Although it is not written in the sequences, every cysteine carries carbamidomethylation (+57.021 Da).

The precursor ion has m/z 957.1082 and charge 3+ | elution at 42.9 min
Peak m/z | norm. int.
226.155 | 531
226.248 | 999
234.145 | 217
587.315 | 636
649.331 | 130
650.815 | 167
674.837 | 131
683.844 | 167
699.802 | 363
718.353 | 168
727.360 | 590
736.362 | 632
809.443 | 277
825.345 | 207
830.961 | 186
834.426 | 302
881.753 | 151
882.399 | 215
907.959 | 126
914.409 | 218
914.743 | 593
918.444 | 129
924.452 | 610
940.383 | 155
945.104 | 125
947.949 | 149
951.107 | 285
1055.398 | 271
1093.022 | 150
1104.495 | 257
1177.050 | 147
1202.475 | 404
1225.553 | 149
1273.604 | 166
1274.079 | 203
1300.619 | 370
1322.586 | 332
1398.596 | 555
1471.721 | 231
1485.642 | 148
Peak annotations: 587.315 [y5], 736.362 [b15++], 924.452 [p-H3PO4+++], 914.743 [y26+++ isotope], 1398.596 [y12], 226.155 [b2], 1202.475 [y10], 1300.619 [y12-H3PO4], 699.802 [y12++], 1322.586 [y25++], 834.426 [b17++], 951.107 [p-H2O+++], 1055.398 [y9], 1104.495 [y10-H3PO4], 1471.721 [b15], 914.409 [y26+++], 234.145 [y2], 825.345 [y7], 683.844 [b14-H2O++], 650.815 [y12-H3PO4++], 1273.604 [y25-H3PO4++], 940.383 [y8], 1093.022 [b22-H3PO4++], 1485.642 [y13], 649.331 [b13++], 907.959 [b18++]
Ranked matches: {"KPPPPPPHTSSSSSSPVFDDAS(+79.97)PQQSK": "90%"}
PTMs: phosphorylation on S22
Monoisotopic mass: 2868.2967 Da
Intensity explained: 69%
Precursor neutral mass: 2868.303 Da
Order not fixed by the main ion series: P3-S13, P16-V17, A21-S22, P23-Q25, S26-K27

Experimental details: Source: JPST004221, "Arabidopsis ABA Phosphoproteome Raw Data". The biological source of the sample is Arabidopsis thaliana. The sample: strain: Col-0; genotype: wild type; material: root; treatment: abscisic acid (ABA); dose: 50 µM; time: 0 min; extract: phosphopeptide enrichment (HAMMOC). Protease used: trypsin. Fragmentation by HCD; spectra measured on Q Exactive.